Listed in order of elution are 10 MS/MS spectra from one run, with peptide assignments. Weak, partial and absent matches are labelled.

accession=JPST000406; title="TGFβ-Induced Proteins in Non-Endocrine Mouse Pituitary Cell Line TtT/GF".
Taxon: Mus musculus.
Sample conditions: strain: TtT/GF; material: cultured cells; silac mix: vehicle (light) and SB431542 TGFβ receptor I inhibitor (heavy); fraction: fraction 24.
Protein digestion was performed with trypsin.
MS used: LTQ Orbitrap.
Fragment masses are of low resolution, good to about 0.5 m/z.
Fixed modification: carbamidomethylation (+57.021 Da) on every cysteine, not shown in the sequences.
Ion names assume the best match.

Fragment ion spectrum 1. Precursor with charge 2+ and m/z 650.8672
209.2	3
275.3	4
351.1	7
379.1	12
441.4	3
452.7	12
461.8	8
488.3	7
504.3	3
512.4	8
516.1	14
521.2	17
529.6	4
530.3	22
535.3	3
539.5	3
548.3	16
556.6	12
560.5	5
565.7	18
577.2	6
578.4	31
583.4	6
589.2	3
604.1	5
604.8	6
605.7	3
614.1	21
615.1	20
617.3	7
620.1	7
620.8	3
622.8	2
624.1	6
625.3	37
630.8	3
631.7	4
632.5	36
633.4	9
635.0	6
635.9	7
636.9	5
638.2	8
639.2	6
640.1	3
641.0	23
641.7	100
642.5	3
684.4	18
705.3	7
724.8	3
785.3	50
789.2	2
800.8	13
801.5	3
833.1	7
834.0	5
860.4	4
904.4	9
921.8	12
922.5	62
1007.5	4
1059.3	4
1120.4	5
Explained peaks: {"y3": 441.4, "y4": 512.4, "y5": 583.4, "y6": 684.4, "y7": 785.3, "y8": 922.5, "y8²⁺": 461.8, "y9²⁺": 530.3, "y10²⁺": 565.7, "b4": 379.1, "b5": 516.1, "b6": 617.3, "b9": 860.4, "b10": 1007.5, "y8-H2O": 904.4, "y8-H2O²⁺": 452.7, "y9-H2O²⁺": 521.2, "a4": 351.1, "a5": 488.3, "precursor-H2O²⁺": 641.7}
Assignment: AVAHHTTAAFIR(+6) (prob. 0.99)
Modifications: a heavy SILAC label on R12
Elemental formula: C52[13C]6H91N19O15
Bonds covered: 9 of 11
Observed mass: 1299.720 Da

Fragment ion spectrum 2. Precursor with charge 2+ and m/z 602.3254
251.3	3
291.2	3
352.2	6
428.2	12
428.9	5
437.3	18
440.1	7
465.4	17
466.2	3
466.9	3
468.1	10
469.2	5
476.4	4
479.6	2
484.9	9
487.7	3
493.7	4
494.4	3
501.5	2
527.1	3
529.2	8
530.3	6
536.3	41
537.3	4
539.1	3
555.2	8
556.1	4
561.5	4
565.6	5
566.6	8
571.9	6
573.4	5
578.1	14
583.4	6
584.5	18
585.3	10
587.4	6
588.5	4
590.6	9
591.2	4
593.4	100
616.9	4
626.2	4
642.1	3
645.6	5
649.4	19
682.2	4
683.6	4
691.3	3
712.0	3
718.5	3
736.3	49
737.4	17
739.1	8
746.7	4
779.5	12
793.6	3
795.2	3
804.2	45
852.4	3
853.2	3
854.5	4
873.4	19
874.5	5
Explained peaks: {"y3": 352.2, "y4": 465.4, "y5": 578.1, "y6": 649.4, "y7": 736.3, "y8": 873.4, "y8²⁺": 437.3, "b4": 468.1, "b5": 555.2, "b6": 626.2, "b7": 739.1, "b8": 852.4, "y8-H2O²⁺": 428.2, "y9-H2O²⁺": 484.9, "a4": 440.1, "precursor-H2O²⁺": 593.4, "y4 isotope": 466.2, "y7 isotope": 737.4, "y8 isotope": 874.5}
Assignment: GCLHSAILNGR(+6) (prob. 0.99)
Modifications: a heavy SILAC label on R11
Elemental formula: C43[13C]6H84N18O15S
Bonds covered: 6 of 10
Observed mass: 1202.636 Da

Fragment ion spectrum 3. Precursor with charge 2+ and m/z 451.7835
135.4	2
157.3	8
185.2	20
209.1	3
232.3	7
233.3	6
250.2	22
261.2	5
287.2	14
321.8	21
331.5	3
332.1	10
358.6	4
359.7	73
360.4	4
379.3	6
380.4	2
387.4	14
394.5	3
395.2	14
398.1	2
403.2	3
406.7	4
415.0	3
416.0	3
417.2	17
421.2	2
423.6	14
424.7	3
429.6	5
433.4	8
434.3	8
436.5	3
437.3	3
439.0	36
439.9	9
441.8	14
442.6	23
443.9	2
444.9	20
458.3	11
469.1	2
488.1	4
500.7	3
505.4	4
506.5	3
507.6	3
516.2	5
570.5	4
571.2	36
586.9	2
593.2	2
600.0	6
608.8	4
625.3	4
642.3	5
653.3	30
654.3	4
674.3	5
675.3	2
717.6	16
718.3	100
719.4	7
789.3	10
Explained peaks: {"y2": 250.2, "y3": 387.4, "y4": 458.3, "y5": 571.2, "y6": 718.3, "y6²⁺": 359.7, "y7": 789.3, "y7²⁺": 395.2, "b2": 185.2, "b3": 332.1, "b5": 516.2, "b6": 653.3, "a4": 417.2, "precursor-H2O²⁺": 442.6, "b6 isotope": 654.3, "y6 isotope": 719.4}
Assignment: LAFIAHPK(+6) (prob. 0.99)
Modifications: a heavy SILAC label on K8
Elemental formula: C38[13C]6H69N11O9
Bonds covered: 6 of 7
Observed mass: 901.552 Da

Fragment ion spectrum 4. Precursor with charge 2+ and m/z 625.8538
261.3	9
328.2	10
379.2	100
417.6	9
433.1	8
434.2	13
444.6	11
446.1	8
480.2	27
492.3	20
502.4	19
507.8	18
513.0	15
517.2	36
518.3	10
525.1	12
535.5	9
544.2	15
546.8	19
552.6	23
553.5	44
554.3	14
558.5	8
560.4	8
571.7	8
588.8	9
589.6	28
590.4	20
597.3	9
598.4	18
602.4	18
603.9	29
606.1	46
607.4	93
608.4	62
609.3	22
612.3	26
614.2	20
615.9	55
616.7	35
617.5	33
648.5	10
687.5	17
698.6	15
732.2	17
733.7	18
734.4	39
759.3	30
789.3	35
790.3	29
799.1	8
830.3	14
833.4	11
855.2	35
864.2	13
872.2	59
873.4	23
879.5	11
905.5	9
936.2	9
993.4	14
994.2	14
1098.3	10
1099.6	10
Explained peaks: {"y3": 379.2, "y4": 492.3, "y5": 606.1, "y6": 734.4, "y7": 833.4, "b5": 517.2, "b7": 759.3, "b5 isotope": 518.3}
Assignment: AFQAVQNLPTR(+6) (prob. 0.99)
Modifications: a heavy SILAC label on R11
Elemental formula: C49[13C]6H89N17O16
Bonds covered: 5 of 10
Observed mass: 1249.693 Da

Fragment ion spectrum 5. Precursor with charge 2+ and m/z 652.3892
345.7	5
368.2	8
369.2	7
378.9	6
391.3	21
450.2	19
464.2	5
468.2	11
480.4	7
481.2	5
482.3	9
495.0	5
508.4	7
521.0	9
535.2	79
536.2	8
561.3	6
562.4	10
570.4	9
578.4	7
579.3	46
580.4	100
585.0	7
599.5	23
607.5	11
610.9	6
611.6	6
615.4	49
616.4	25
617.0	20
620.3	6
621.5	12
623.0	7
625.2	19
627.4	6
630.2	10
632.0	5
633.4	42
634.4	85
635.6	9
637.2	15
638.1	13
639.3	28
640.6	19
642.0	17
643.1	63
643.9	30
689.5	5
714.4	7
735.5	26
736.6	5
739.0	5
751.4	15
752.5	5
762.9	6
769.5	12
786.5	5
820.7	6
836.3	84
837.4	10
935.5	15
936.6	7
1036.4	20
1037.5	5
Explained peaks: {"y5": 535.2, "y7": 735.5, "y7²⁺": 368.2, "y8": 836.3, "y9": 935.5, "y10": 1036.4, "y12²⁺": 617.0, "b5": 468.2, "b8": 769.5, "b5-H2O": 450.2, "b8-H2O": 751.4, "precursor-H2O²⁺": 643.1, "y5 isotope": 536.2, "y7 isotope": 736.6, "b8-H2O isotope": 752.5, "y8 isotope": 837.4, "y9 isotope": 936.6, "y10 isotope": 1037.5}
Assignment: APVTVTSLPASVR(+6) (prob. 0.99)
Modifications: a heavy SILAC label on R13
Elemental formula: C51[13C]6H100N16O18
Bonds covered: 6 of 12
Observed mass: 1302.764 Da

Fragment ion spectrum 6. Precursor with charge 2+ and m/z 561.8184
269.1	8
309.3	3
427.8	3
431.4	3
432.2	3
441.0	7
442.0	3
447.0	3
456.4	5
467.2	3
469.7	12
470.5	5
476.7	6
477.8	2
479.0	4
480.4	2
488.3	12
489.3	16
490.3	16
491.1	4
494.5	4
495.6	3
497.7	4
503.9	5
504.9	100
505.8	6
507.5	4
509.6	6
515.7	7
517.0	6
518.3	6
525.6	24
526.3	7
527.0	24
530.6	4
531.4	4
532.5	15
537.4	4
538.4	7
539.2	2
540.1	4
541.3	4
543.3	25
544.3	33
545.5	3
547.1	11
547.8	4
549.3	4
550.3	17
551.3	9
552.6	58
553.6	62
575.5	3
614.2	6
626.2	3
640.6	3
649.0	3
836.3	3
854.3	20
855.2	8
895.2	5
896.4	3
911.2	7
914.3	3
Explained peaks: {"y5": 543.3, "y8": 854.3, "y10²⁺": 504.9, "b4": 269.1, "b6": 467.2, "precursor-H2O²⁺": 552.6, "precursor-NH3²⁺": 553.6, "y8 isotope": 855.2}
Assignment: GGPGPTLSFVGK(+6) (prob. 0.99)
Modifications: a heavy SILAC label on K12
Elemental formula: C45[13C]6H81N13O15
Bonds covered: 4 of 11
Observed mass: 1121.622 Da

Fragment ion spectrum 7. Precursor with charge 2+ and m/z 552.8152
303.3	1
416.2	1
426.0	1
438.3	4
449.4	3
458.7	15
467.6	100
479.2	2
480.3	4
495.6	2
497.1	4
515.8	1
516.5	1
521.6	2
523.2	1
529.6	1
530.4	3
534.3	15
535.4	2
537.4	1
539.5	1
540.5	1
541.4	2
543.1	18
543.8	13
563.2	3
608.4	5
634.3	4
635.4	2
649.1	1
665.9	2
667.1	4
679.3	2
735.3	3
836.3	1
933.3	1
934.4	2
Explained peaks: {"y4": 438.3, "y6": 608.4, "y10²⁺": 467.6, "b6": 497.1, "b8": 667.1, "y5-NH3": 534.3, "y10-H2O²⁺": 458.7, "precursor-H2O²⁺": 543.8, "y5-NH3 isotope": 535.4}
Assignment: GLPGTAGLPGMK(+6) (prob. 0.70); or something unlisted (prob. 0.30)
Observed mass: 1103.616 Da

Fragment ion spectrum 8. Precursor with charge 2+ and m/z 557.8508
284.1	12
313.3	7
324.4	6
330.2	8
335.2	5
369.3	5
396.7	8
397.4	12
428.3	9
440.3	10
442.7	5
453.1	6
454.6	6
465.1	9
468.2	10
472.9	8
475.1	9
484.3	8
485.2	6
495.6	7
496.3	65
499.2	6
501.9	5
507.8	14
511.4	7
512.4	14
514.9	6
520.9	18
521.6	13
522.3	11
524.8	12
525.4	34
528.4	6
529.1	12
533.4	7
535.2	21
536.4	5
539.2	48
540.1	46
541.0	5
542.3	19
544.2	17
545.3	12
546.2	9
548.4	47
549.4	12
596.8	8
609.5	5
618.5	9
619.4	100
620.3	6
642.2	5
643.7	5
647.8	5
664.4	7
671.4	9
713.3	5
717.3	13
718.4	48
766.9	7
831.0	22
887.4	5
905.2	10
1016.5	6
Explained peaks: {"y5": 465.1, "y7": 619.4, "y8": 718.4, "y10²⁺": 472.9, "b3": 284.1, "b4": 397.4, "b5": 496.3, "b10-H2O": 887.4, "a4": 369.3, "a5": 468.2, "precursor-H2O²⁺": 548.4, "y7 isotope": 620.3}
Assignment: GILLVGPPGTGK(+6) (prob. 0.99)
Modifications: a heavy SILAC label on K12
Elemental formula: C45[13C]6H89N13O14
Bonds covered: 5 of 11
Observed mass: 1113.687 Da

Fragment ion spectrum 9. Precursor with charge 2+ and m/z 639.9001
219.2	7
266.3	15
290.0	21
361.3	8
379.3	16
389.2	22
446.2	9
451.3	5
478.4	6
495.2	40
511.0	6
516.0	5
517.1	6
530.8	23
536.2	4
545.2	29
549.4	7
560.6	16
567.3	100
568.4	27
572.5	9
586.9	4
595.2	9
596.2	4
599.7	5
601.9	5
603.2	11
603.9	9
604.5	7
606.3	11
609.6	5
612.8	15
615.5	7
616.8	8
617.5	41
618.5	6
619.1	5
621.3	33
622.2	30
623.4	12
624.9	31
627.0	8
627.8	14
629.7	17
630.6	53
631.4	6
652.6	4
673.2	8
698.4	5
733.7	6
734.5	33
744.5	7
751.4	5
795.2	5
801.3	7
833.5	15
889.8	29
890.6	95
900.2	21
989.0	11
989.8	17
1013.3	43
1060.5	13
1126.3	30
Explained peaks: {"y2": 266.3, "y3": 379.3, "y4": 478.4, "y5": 606.3, "y6": 734.5, "y7": 833.5, "y8": 890.6, "y9": 989.8, "y9²⁺": 495.2, "y10": 1060.5, "y10²⁺": 530.8, "y11²⁺": 604.5, "b2": 219.2, "b3": 290.0, "b4": 389.2, "b5": 446.2, "b6": 545.2, "b7": 673.2, "b8": 801.3, "b9": 900.2, "b10": 1013.3, "precursor-H2O²⁺": 630.6}
Assignment: AFAVGVQQVLLK(+6) (prob. 0.99)
Modifications: a heavy SILAC label on K12
Elemental formula: C54[13C]6H101N15O15
Bonds covered: 10 of 11
Observed mass: 1277.786 Da

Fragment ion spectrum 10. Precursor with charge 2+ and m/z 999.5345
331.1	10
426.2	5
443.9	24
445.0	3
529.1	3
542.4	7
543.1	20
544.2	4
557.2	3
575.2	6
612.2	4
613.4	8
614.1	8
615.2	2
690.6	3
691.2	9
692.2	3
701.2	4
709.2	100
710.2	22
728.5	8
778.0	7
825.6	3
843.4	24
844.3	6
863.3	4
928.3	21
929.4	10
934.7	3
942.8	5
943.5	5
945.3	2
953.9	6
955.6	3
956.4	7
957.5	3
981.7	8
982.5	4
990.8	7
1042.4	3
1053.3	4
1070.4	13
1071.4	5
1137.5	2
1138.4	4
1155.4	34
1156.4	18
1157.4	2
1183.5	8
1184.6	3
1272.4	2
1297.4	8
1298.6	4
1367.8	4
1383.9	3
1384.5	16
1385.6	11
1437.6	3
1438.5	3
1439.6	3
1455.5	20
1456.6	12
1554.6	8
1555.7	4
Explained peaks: nothing assigned
Assignment: no reliable match
Observed mass: 1997.054 Da